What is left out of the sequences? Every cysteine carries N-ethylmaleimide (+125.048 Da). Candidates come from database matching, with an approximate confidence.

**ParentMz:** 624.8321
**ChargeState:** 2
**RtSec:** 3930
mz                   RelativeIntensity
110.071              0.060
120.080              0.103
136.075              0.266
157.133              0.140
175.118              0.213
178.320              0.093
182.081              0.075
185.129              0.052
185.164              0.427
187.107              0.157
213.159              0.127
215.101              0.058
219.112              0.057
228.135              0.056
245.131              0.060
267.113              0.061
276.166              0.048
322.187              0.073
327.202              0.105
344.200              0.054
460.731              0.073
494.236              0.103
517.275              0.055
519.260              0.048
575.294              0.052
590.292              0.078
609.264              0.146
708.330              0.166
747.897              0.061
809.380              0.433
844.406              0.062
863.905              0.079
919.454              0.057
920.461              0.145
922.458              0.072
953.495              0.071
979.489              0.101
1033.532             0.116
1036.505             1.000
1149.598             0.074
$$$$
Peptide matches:
* VLGGLTVDFGDR | near certain
PTMs: none
Monoisotopic mass: 1247.6510 Da
Matched intensity: 64%
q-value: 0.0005
Neutral mass: 1247.650 Da
Specificity: one end was not made by the enzyme
Fragment assignments: y1 +R = 175.118 | y4 +FGD = 494.236 | y5 +D = 609.264 | y6 +V = 708.330 | y7 +T = 809.380 | y8 +L = 922.458 | y9 +G = 979.489 | y10 +G = 1036.505 | y11 +L = 1149.598 | y11(2+) = 575.294 | b2 +VL = 213.159 | b4 +GG = 327.202 | a2 = 185.164 | int VD-CO = 187.107 | int VD = 215.101 | int LGG = 228.135 | F immonium = 120.080

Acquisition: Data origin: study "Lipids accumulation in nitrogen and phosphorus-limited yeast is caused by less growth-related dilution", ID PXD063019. Organisms in this study: Yarrowia lipolytica and Rhodotorula toruloides. Experimental condition: strain: IFO0880; material: cells; method: label-free data-dependent acquisition, Orbitrap Fusion Lumos. Digest: trypsin. Fragmentation used: HCD.